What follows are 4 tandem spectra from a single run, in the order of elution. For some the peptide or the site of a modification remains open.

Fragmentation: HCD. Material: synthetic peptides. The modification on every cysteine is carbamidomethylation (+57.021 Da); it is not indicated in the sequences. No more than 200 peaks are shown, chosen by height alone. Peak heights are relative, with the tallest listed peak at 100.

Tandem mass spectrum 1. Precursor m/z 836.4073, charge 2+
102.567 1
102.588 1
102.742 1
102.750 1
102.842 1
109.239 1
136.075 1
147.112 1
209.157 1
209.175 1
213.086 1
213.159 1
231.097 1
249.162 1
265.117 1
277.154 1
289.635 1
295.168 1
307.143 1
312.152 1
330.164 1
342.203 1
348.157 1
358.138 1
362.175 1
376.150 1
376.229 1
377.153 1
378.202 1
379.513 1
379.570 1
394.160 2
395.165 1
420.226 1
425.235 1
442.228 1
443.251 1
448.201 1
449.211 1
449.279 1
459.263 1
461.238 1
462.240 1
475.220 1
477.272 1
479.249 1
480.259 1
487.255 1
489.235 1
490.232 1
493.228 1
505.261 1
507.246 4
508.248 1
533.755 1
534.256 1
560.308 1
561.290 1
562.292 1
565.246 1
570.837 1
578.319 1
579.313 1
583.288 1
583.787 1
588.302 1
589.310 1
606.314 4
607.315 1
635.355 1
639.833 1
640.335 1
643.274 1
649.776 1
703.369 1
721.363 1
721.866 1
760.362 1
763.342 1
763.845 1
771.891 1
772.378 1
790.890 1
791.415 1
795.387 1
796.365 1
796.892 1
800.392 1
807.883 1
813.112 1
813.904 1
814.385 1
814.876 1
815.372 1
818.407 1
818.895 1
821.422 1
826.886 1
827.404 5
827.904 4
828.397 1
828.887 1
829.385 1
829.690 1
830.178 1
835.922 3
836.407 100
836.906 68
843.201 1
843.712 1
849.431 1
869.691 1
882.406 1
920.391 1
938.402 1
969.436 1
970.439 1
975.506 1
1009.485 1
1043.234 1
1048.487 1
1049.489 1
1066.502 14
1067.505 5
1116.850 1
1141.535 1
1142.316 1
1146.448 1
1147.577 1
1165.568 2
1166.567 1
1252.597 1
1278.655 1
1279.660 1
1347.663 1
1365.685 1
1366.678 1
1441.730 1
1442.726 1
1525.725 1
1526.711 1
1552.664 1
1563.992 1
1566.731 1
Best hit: ETYLVPSSCKSICK (99%)
Annotated peaks:
ion	m/z
p++	836.407
p++ M+1	836.906
y9+	1066.502
p-H2O++	827.404
y9+ M+1	1067.505
b4+	507.246
p-H2O++ M+1	827.904
b5+	606.314
b3+	394.160
b10+	1165.568
b5-H2O+	588.302
y12++	721.363
a5+	578.319
b4-H2O+	489.235
b3-H2O+	376.150
y9++	533.755
b5+ M+1	607.315
b4+ M+1	508.248
a4+	479.249
y2+	307.143
b10+ M+1	1166.567
y11++	639.833
b10++	583.288
y12++ M+1	721.866
y13++	771.891
b12+	1365.685
y9++ M+1	534.256
b5-H2O+ M+1	589.310
int. TYLV	477.272
y11+	1278.655
y9-H2O+	1048.487
b10++ M+1	583.787
b7-H2O+	772.378
y11++ M+1	640.335
int. TYL	378.202
y8+	969.436
y7+	882.406
int. YL	277.154
b3+ M+1	395.165
Imm-Y	136.075
y6+	795.387
y11+ M+1	1279.660
b2-H2O+	213.086
y1+	147.112
b12+ M+1	1366.678
b2+	231.097
y12+	1441.730
b13+	1525.725
y9-H2O+ M+1	1049.489
y8+ M+1	970.439
int. TY	265.117
b6+	703.369
y5+	635.355
b11+	1252.597
int. LV	213.159
b3-H2O+ M+1	377.153
b12-H2O+	1347.663
y12+ M+1	1442.726
y3+	420.226
int. YL-CO	249.162

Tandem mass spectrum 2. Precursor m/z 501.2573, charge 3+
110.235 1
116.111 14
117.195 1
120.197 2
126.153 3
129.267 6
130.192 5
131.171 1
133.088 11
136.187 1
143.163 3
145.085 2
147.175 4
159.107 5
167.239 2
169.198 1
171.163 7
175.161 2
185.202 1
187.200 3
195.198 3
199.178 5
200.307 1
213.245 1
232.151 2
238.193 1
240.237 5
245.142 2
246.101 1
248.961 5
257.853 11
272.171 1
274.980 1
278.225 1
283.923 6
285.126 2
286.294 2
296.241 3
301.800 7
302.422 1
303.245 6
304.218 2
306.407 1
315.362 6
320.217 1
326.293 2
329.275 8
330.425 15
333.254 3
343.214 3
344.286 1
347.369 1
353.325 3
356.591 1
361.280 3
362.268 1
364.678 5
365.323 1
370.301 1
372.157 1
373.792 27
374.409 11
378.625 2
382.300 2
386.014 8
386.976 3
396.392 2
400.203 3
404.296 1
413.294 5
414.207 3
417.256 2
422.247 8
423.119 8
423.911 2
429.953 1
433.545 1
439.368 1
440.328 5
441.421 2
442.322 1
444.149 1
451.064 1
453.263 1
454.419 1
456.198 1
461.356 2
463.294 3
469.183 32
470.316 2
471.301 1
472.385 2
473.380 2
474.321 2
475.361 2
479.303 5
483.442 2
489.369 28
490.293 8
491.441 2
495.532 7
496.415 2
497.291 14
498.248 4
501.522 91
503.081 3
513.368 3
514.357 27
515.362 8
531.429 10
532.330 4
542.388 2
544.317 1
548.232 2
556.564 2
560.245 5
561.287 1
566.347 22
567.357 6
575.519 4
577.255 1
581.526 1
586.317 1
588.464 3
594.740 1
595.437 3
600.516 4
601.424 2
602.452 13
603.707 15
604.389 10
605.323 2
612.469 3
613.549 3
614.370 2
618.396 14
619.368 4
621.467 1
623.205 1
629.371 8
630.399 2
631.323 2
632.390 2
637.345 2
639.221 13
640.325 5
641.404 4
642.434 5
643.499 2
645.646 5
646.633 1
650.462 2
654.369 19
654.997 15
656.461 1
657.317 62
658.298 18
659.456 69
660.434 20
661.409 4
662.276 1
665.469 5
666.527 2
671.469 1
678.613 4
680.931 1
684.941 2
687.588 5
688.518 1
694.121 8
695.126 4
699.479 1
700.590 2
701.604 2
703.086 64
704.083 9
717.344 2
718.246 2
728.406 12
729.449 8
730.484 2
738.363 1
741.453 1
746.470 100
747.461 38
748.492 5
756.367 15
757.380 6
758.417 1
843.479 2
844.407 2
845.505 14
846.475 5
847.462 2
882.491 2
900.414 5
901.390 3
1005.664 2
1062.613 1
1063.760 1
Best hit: PPTGSGCVSGLWRK (60%)
Annotated peaks:
ion	m/z
y7+	845.505

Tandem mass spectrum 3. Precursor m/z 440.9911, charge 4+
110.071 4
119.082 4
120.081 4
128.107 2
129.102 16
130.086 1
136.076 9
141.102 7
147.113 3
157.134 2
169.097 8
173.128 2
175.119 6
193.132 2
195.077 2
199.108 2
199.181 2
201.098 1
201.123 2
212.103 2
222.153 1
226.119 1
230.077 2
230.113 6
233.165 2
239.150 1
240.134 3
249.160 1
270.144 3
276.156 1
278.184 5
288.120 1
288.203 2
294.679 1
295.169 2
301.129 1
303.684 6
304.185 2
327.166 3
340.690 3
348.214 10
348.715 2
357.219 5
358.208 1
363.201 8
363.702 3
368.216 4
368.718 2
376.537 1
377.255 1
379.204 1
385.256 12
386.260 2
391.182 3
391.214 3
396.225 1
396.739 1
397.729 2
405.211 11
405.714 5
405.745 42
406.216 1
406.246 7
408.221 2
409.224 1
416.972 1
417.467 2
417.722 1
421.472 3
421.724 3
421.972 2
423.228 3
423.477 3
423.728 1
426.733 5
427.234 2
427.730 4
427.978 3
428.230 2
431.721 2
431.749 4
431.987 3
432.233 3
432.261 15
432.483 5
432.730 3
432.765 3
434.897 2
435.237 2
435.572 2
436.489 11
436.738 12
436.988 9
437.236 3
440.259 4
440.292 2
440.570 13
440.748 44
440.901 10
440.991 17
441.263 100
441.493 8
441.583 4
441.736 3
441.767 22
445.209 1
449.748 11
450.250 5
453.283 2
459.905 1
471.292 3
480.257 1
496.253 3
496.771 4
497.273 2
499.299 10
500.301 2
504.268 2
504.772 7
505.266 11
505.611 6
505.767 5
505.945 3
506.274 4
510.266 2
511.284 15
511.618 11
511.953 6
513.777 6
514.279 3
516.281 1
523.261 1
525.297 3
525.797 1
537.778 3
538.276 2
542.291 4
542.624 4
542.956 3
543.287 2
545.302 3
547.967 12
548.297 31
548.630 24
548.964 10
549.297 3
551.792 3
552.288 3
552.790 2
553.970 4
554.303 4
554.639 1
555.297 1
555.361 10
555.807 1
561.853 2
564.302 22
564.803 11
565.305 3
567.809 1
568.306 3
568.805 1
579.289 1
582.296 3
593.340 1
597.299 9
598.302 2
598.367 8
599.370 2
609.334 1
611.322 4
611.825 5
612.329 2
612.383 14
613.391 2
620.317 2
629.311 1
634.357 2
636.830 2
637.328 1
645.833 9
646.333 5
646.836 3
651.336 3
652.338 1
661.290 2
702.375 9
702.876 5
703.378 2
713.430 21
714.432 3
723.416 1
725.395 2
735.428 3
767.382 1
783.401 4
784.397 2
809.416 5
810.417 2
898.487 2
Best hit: TQKLYTQYHVNPLR (99%)
Annotated peaks:
ion	m/z
y9++	564.302
p++++	440.991
y12+++	511.284
p-NH3++++	436.738
y3+	385.256
y8-NH3++	505.266
y12+++ M+1	511.618
y9++ M+1	564.803
p-H2O++++	436.489
y7++	449.748
y4+	499.299
p-NH3++++ M+1	436.988
Imm-Y	136.076
y10++	645.833
y11++	702.375
y5+	598.367
y12+++ M+2	511.953
b2+	230.113
y8++	513.777
y1+	175.119
y10++ M+1	646.333
y7++ M+1	450.250
y8-NH3++ M+1	505.767
y11++ M+1	702.876
y6++	368.216
y13+++	553.970
y13+++ M+1	554.303
Imm-H	110.071
b7-H2O++	423.228
b7++	432.233
y8++ M+1	514.279
y9++ M+2	565.305
y6+	735.428
p-NH3++++ M+2	437.236
y10++ M+2	646.836
b4+	471.292
b9++	582.296
y4+ M+1	500.301
y11++ M+2	703.378
b4-H2O+	453.283
y7+	898.487
b5+	634.357
y6++ M+1	368.718
b2-H2O+	212.103
y5+ M+1	599.370
y3+ M+1	386.260
y2+	288.203
y3++	193.132
y10-H2O++	636.830
y10-H2O++ M+1	637.328
b7-H2O++ M+1	423.728
y9+++	376.537
y9-H2O++	555.297
y13+++ M+2	554.639
b3+	358.208

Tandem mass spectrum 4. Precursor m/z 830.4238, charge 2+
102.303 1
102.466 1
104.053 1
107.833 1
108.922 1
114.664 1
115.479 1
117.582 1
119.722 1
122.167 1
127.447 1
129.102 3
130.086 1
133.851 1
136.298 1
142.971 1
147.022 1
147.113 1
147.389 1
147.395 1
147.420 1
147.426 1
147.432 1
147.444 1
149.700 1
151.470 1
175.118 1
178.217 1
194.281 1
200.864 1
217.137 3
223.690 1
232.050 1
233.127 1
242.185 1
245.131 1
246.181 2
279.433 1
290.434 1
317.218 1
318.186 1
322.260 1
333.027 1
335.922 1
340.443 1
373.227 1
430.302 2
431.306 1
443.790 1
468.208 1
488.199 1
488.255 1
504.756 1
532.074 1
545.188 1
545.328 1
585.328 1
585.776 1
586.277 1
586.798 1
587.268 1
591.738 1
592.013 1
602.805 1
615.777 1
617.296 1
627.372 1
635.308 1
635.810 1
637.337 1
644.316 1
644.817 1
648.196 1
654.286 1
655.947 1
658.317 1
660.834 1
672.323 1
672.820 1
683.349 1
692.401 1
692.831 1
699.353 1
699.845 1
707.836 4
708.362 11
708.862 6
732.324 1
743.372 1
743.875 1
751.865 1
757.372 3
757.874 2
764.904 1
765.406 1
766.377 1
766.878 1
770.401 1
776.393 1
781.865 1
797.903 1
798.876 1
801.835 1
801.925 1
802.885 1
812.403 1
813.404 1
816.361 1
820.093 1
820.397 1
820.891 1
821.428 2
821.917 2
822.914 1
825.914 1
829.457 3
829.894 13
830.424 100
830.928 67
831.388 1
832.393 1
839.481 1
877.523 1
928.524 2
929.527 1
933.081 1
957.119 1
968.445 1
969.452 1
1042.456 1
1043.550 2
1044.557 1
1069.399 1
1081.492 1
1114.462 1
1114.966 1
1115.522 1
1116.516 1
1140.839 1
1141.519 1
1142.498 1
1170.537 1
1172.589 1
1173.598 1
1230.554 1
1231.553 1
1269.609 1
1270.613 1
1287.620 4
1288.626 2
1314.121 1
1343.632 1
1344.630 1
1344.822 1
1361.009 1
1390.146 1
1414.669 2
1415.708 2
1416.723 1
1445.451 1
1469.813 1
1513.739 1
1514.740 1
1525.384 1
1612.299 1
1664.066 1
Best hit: MIKDEDVHFDLAVK (99%)
Annotated peaks:
ion	m/z
p++	830.424
p++ M+1	830.928
y12++	708.362
y12++ M+1	708.862
y11+	1287.620
b12++	707.836
y1-H2O+	129.102
a2+	217.137
b13++	757.372
y12+	1415.708
y4+	430.302
p-NH3++	821.917
b13++ M+1	757.874
y2+	246.181
y8+	928.524
y11+ M+1	1288.626
b12+	1414.669
y9+	1043.550
y13++	764.904
y6+	692.401
b10+	1230.554
b6+	732.324
y1+	147.113
y10+	1172.589
y13++ M+1	765.406
b13+	1513.739
b4+	488.255
b8+	968.445
y3+	317.218
y12+ M+1	1416.723
b2+	245.131
y10+ M+1	1173.598
b5+	617.296
b10++	615.777
b11+	1343.632
b10+ M+1	1231.553
y5+	545.328
y12-NH3++	699.845
y11-H2O+	1269.609
y11++	644.316
y8+ M+1	929.527
b13+ M+1	1514.740
b3+	373.227
y11-H2O++	635.308
y1-NH3+	130.086
y11-H2O+ M+1	1270.613
b11+ M+1	1344.630
int. IK	242.185
y11++ M+1	644.817
b11++ M+1	672.820
y12-H2O++	699.353
y9+ M+1	1044.557
b8+ M+1	969.452
b9+	1115.522
b11++	672.323
y4+ M+1	431.306
b9+ M+1	1116.516
y10++	586.798
int. KDED	488.199
y11-H2O++ M+1	635.810
Imm-M	104.053